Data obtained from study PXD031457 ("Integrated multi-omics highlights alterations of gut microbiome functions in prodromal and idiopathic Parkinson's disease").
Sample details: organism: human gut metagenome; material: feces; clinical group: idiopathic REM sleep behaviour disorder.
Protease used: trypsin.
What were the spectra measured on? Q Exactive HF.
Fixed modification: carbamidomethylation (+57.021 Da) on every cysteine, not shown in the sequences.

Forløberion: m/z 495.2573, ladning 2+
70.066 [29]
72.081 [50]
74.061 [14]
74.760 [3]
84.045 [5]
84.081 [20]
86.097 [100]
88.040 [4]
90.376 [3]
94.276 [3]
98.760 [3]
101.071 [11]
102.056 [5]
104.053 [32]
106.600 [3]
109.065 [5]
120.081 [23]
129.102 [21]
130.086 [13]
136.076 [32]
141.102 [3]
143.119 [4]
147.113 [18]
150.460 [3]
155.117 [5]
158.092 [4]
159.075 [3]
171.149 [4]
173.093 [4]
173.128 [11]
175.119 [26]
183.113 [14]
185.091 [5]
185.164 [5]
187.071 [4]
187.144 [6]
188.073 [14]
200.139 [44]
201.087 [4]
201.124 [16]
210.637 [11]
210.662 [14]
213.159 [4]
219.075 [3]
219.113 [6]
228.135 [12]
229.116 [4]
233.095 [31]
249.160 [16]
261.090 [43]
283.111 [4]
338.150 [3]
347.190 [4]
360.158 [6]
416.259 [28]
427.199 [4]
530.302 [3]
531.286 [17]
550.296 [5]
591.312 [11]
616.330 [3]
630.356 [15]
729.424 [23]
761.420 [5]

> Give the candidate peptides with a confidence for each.
MEVVN(+0.98)ALGR (0.90); alternatively EMVVQVER (0.05)
More than one sequence is compatible with the scan.

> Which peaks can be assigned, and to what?
72.08 = V immonium | 84.05 = E-H2O immonium | 86.10 = L/I immonium | 102.06 = E immonium | 104.05 = M immonium | 158.09 = y(1)-NH3 | 159.08 = N(+0.98)A-CO internal | 175.12 = y(1) | 187.07 = N(+0.98)A internal | 201.12 = EV-CO internal | 229.12 = EV internal | 233.10 = a(2) | 261.09 = b(2) | 360.16 = b(3) | 416.26 = y(4) | 531.29 = y(5) | 630.36 = y(6) | 729.42 = y(7)